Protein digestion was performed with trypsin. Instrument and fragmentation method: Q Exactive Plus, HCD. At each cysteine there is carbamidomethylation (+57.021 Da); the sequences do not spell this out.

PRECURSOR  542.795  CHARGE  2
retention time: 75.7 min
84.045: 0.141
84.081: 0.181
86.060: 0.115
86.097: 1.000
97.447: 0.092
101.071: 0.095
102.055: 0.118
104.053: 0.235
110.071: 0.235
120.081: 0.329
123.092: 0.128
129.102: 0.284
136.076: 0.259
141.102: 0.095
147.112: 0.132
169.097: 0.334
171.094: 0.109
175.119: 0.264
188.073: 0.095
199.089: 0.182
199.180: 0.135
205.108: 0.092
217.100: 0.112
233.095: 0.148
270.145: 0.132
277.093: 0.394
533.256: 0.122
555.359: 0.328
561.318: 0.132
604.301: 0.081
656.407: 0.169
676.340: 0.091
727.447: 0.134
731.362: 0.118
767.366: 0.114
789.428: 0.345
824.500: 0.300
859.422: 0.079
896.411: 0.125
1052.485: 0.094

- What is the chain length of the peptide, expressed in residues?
  Residue count: 10.

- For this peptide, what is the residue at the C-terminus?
  The residue is arginine (R).

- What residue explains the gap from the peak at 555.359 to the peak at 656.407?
  The match is threonine (T): gap 101.048, residue mass 101.048.

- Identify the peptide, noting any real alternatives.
  1) MEPATPLAVR (confidence 99%)

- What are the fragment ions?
  Imm-E-H2O = 84.045, Imm-L/I = 86.097, Imm-E = 102.055, Imm-M = 104.053, y(1) = 175.119, a(2) = 233.095, int PAT = 270.145, y(5) = 555.359, y(6) = 656.407, y(7) = 727.447, y(8) = 824.500

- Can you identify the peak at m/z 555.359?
  The ion observed at m/z 555.359 is y(5). It represents the last 5 residues (PLAVR), charge 1+.

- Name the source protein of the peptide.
  Rab3 GTPase-activating protein non-catalytic subunit (Rab3gap2, Q8BMG7), residues 366 to 375.

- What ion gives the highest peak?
  That peak, m/z 86.097, is Imm-L/I: the immonium ion of leucine or isoleucine.

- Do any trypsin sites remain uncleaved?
  Missed cleavages: none.